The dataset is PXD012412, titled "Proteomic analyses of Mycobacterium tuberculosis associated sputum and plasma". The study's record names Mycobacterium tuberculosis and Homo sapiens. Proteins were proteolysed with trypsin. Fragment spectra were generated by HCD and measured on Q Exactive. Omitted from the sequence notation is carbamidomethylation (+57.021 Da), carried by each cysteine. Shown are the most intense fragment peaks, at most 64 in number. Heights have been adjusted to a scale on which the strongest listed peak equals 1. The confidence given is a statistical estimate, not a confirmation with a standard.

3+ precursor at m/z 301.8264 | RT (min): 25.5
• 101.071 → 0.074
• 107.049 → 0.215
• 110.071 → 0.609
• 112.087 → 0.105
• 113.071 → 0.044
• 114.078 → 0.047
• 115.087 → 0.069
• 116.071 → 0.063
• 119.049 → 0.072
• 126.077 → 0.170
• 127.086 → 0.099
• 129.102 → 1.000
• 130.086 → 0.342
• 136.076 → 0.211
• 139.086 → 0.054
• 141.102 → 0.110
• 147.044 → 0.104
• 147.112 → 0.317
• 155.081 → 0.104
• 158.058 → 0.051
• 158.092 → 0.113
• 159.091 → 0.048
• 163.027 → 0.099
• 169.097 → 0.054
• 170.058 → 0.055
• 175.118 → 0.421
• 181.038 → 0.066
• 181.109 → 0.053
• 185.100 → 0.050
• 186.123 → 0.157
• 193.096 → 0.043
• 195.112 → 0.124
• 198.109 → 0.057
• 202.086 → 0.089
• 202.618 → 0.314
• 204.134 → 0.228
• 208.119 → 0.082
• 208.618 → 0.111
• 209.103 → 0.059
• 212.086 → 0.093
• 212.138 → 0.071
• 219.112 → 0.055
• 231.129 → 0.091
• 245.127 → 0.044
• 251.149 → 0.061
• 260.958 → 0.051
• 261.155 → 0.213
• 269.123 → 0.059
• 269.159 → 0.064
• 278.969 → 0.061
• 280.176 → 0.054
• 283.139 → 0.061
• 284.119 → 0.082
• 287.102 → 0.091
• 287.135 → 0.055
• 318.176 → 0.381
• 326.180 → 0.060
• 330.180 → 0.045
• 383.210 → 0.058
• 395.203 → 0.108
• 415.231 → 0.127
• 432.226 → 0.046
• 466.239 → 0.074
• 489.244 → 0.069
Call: KKM[Oxidation]GMHR
Match confidence: 35%
Other contenders: KKMGM[Oxidation]HR (confidence 15%)
These differ only in where the modification sits.
Matched peaks under the best match: b(2)²⁺ (129.102), H immonium (110.071), y(1) (175.118), b(3)²⁺ (202.618), y(1)-NH3 (158.092), R-NH3 immonium (112.087), b(4)²⁺ (231.129)